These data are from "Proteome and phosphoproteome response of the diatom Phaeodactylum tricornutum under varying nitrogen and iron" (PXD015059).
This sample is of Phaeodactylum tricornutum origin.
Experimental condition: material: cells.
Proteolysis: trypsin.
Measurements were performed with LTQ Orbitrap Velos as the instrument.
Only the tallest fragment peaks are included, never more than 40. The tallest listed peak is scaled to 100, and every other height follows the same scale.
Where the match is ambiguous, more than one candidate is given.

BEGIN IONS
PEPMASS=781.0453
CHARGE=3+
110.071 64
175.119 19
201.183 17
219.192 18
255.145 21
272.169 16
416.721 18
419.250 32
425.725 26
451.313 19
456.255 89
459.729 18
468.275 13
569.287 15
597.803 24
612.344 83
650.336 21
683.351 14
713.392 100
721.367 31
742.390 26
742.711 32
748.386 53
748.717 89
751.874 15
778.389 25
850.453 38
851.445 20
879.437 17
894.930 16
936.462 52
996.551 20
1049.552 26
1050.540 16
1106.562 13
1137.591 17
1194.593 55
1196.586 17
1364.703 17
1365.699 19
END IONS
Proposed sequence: [iTRAQ8plex]-NSGSAGTGLGAS[Phospho]FHTGVPSPR, 0.99
Mods: an iTRAQ 8-plex tag on the N-terminus and phosphorylation on S12 | Theoretical neutral mass: 2340.1166 Da | Mass error: -1.1 ppm | Bonds covered: 14 of 20 | From protein: NAD-dependent epimerase/dehydratase domain-containing protein (PTTT1_LOCUS7589, A0A8J9X3M8) | Protein positions: 122-142
Fragment annotation: H immonium 110.071 | y1 175.119 | y2-NH3 255.145 | y2 272.169 | y8-H2O^2 416.721 | b1 419.250 | y8^2 425.725 | y4 456.255 | y11-H3PO4^2 569.287 | y12-H3PO4^2 597.803 | y6 612.344 | b4 650.336 | y7 713.392 | b5 721.367 | parent-H3PO4^3 748.386 | parent-H3PO4^3 iso1 748.717 | b6 778.389 | y8 850.453 | a7 851.445 | b7 879.437 | b8 936.462 | b9 1049.552 | b10 1106.562 | y11-H3PO4 1137.591 | y12-H3PO4 1194.593 | y14-H3PO4 1364.703 | y14-H3PO4 iso1 1365.699